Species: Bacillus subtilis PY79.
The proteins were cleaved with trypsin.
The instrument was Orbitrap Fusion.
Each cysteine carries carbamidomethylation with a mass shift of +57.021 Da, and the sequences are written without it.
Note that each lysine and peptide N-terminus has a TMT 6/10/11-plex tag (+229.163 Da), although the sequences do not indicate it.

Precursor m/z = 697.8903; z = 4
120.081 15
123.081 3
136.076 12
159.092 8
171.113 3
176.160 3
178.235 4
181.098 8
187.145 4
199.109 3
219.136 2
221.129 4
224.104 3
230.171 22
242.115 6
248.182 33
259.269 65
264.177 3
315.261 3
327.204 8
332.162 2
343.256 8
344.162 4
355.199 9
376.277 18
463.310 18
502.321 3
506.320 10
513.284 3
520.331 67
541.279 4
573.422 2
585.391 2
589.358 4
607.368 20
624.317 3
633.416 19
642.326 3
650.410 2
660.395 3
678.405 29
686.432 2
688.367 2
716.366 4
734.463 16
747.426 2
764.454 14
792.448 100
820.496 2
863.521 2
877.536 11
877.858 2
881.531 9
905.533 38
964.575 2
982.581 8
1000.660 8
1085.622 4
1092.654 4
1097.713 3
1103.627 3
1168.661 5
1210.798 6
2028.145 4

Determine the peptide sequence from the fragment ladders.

The precursor ion at m/z 697.8903 carries charge 4+, so its neutral mass is 2787.532 Da.

y ions: C-terminus first, starting mass water plus a proton (19.018):
y1 376.277: +357.259 = K(+229.16)
y2 463.310: +87.033 = S
y3 520.331: +57.021 = G
y4 633.416: +113.085 = L/I
y5 734.463: +101.047 = T
y6 881.531: +147.068 = F
y7 982.581: +101.050 = T
y8 1168.661: +186.080 = W
Step from the last y ion to MH+: 1619.88 = an unread stretch

b ions: N-terminus first, starting mass one proton (1.007):
b1 343.256: +342.249 = L/I with the terminal +229.16
b2 506.320: +163.064 = Y
b3 607.368: +101.048 = T
b4 678.405: +71.037 = A
b5 792.448: +114.043 = N
b6 905.533: +113.085 = L/I
b8 1103.627: +198.094 = a mass that would fit P + T

Across the two ladders, b 1103.627 to the complement of y 1168.661: 517.26 = an unread stretch

What the steps support is LYTANL<gap 198.094><gap 517.26>WTFTLGSK; they leave the rest open. L is written for L/I.

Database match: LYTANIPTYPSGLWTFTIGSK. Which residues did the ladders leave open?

PT accounts for the 198.094 gap (calc. 198.100).
YPSGL accounts for the 517.26 gap (calc. 517.254).
Total: 2787.525 Da calculated, 2787.532 Da from the precursor.

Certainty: 0.99
Assignments: b_5 = 792.45 | y_3 = 520.33 | b_6 = 905.53 | b_4 = 678.41 | intact tag = 230.17 | b_3 = 607.37 | y_4 = 633.42 | y_1 = 376.28 | y_2 = 463.31 | y_5 = 734.46 | imm F = 120.08 | a_5 = 764.45 | imm Y = 136.08 | a_6 = 877.54 | b_2 = 506.32 | int PSGL = 355.20 | y_6 = 881.53 | imm W = 159.09 | b_1 = 343.26 | int PT-H2O = 181.10 | y_7 = 982.58 | int PSG = 242.12 | y_8 = 1168.66 | int PSGLW = 541.28 | b_8-H2O = 1085.62 | b_3-H2O = 589.36 | y_3-H2O = 502.32 | int PT = 199.11 | int PSG-H2O = 224.10 | b_4-H2O = 660.40 | int GL = 171.11 | int PSGLWT = 642.33 | a_1 = 315.26 | b_8 = 1103.63 | a_4 = 650.41 | y_6-H2O = 863.52 | y_7-H2O = 964.58